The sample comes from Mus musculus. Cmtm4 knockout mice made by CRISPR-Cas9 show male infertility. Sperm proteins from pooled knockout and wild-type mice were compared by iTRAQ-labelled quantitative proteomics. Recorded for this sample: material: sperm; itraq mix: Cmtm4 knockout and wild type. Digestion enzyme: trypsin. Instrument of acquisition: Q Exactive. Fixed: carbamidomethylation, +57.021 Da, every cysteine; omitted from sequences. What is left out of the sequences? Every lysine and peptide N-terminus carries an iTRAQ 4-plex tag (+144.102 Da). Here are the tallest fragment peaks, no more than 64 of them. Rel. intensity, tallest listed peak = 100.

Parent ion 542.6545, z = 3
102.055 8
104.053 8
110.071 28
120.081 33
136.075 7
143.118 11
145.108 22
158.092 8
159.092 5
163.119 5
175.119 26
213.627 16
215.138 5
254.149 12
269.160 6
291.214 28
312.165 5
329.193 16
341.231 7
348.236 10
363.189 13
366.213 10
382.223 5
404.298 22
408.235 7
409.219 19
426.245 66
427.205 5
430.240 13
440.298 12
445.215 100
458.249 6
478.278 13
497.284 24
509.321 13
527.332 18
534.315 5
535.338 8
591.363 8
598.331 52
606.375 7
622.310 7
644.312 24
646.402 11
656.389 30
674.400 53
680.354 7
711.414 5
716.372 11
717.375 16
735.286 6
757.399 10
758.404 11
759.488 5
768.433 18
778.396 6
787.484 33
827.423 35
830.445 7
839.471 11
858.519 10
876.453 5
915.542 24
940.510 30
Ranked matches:
#1 PVVSFIAGITAPPGR - very strong
Intensity explained: 51%
Cleavages seen: 12 of 14
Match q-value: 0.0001
From protein: Succinate--CoA ligase [ADP/GDP-forming] subunit alpha, mitochondrial (Suclg1, Q9WUM5)
Protein positions: 281-295
Observed mass: 1624.942 Da
Stretches of unproven order: P1-V2, P13-G14
Fragment ions: imm(F) 120.08 | tag ion 145.11 | y1-17 158.09 | y1 175.12 | y4^2 213.63 | internal IT 215.14 | y3-17 312.17 | y3 329.19 | b2 341.23 | y4-18 408.24 | y4-17 409.22 | y4 426.25 | b3 440.30 | y5 497.28 | b4-18 509.32 | b4 527.33 | y6 598.33 | a5 646.40 | b5-18 656.39 | b5 674.40 | y7 711.41 | a6 759.49 | y8 768.43 | b6 787.48 | y9 839.47 | b7 858.52 | b8 915.54